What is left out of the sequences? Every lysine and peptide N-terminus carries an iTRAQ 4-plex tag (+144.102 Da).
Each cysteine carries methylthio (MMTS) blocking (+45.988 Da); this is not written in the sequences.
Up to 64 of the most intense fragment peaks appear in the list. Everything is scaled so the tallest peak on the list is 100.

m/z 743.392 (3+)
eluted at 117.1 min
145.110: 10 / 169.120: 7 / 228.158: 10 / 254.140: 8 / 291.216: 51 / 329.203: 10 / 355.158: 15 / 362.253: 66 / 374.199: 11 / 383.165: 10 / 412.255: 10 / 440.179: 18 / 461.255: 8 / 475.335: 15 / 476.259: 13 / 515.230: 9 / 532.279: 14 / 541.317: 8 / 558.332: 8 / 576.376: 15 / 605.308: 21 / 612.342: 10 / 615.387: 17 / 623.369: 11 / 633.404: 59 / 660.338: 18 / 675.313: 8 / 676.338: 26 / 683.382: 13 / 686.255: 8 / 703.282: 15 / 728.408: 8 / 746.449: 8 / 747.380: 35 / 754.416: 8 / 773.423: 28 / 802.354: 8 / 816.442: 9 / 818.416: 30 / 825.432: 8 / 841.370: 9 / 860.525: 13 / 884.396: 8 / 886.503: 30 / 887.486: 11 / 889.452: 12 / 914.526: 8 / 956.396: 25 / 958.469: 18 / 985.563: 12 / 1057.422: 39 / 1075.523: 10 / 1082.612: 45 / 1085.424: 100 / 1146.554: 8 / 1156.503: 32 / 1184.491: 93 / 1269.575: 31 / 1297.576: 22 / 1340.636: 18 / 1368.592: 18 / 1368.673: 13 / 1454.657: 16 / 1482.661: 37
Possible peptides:
* AIM[+15.9949]EAAAAADAPVILQASAGAR, probability 0.99
PTMs: oxidation on M3; Elemental formula: C92[13C]3H162N27[15N]O31S; Monoisotopic mass: 2227.1753 Da; Bonds covered: 14 of 21; From protein: Fructose-1,6-bisphosphate aldolase (DN052_12450, A0A2W1K0W2); Neutral mass: 2227.154 Da; Order not fixed by the main ion series: A1-M3, A9-D10, S18-R22
Annotation: 145.11 whole tag; 355.16 int ADAP; 461.26 y5; 476.26 b3; 532.28 y6; 605.31 b4; 612.34 b5-CH4SO; 660.34 y7; 676.34 b5; 683.38 b6-CH4SO; 747.38 b6; 754.42 b7-CH4SO; 773.42 y8; 818.42 b7; 886.50 y9; 889.45 b8; 985.56 y10; 1075.52 b10; 1082.61 y11; 1146.55 b11

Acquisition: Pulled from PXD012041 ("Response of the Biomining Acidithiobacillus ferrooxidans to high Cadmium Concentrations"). Sample species: Acidithiobacillus ferrooxidans ATCC 53993. Experimental condition: strain: ATCC 53993; material: cells; itraq mix: control (114), adapted to 100 mM CdSO4 (115), 60 min shock in 75 mM CdSO4 (116). Proteins were proteolysed with trypsin. Mass spectrometer used: TripleTOF 5600.